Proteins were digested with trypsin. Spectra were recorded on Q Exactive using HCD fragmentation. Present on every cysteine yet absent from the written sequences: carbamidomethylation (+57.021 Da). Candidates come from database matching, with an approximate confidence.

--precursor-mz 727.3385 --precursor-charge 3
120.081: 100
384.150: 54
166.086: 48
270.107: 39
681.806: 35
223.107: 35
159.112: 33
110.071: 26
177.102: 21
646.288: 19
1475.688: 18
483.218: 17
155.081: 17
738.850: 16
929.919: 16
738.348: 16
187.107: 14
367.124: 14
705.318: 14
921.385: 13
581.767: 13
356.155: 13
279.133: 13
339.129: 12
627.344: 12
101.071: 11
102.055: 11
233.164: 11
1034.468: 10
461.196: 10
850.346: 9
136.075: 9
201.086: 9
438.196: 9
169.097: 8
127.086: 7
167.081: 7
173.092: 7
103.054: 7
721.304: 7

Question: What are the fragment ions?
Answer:
immonium F	120.081
int. PGDN	384.150
y1+	166.086
int. PGD	270.107
b12++	681.806
y2+	223.107
a2+	159.112
immonium H	110.071
b11++	646.288
b13+	1475.688
int. PGDNV	483.218
int. PG	155.081
b13++ isotope	738.850
b17++	929.919
b13++	738.348
b2+	187.107
y7+	705.318
b8+	921.385
b10++	581.767
immonium Q	101.071
immonium E	102.055
b9+	1034.468
b8++	461.196
b7+	850.346
int. EA	201.086
b2-H2O+	169.097
int. PG-CO	127.086
int. EA-CO	173.092
b6+	721.304

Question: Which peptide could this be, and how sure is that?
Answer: SVEMHHEALQEALPGDNVGF
Certainty: confident, 99%
Other candidates: -

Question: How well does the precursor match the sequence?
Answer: The error is -3.1 ppm, given a calculated m/z of 727.3407.